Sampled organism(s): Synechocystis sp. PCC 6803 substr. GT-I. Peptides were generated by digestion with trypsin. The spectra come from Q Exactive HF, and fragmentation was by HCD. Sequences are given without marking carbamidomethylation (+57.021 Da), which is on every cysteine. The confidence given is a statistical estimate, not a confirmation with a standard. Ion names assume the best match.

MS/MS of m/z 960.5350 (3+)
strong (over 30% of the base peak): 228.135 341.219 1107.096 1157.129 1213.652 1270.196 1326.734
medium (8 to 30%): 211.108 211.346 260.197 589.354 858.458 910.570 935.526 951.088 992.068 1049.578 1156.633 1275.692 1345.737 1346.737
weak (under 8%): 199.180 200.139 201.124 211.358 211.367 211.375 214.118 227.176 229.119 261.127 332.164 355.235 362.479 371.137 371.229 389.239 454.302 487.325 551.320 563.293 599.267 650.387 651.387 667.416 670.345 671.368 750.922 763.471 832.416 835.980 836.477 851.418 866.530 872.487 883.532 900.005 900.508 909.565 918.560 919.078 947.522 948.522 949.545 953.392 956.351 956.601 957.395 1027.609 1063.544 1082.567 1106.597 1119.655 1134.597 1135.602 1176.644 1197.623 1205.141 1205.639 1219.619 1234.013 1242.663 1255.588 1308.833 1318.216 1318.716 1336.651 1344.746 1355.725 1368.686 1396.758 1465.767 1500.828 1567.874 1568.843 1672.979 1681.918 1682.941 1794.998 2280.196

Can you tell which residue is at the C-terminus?
It is lysine (K).

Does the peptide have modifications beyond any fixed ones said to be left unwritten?
Yes, as follows: deamidation on N7.

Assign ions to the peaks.
260.197  y_2+ +LK
389.239  y_3+ +E
589.354  y_5+ +SL
858.458  y_8+ +PGD
1134.597  y_10+ +YL
1344.746  y_12+ +PI
1500.828  y_13+ +R
750.922  y_13++
835.980  y_15++ +AV
900.005  y_16++ +Q
935.526  y_17++ +A
992.068  y_18++ +L
1049.578  y_19++ +D
1107.096  y_20++ +N[Deamidated]
1156.633  y_21++ +V
1213.652  y_22++ +N
1270.196  y_23++ +L
1326.734  y_24++ +I
228.135  b_2+ +VQ
341.219  b_3+ +I
454.302  b_4+ +L
667.416  b_6+ +NV
371.229  y_3-H2O+
1205.141  y_22-NH3++
1318.216  y_24-NH3++
211.108  b_2-NH3+
551.320  b_5-NH3+
650.387  b_6-NH3+
200.139  a_2+
199.180  int IL-CO
201.124  int SL
214.118  int NV
227.176  int IL
229.119  int DL
355.235  int QIL
599.267  int PGDSLE
836.477  y_15++ iso1
1135.602  y_10+ iso1
1157.129  y_21++ iso1
1205.639  y_22-NH3++ iso1
1318.716  y_24-NH3++ iso1

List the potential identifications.
VQILNVN[Deamidated]DLAQAVRPIYLPGDSLELK, very strong, 99%

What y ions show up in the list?
y2, y3, y5, y8, y10, y12, y13, y15, y16, y17, y18, y19, y20, y21, y22, y23 and y24.

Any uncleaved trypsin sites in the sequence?
None.

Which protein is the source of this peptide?
Uncharacterized PIN and TRAM-domain containing protein slr1972 (slr1972, P74117), residues 274 to 299.

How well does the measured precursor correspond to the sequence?
Referenced to the computed m/z of 960.5341, the error is +1.0 ppm.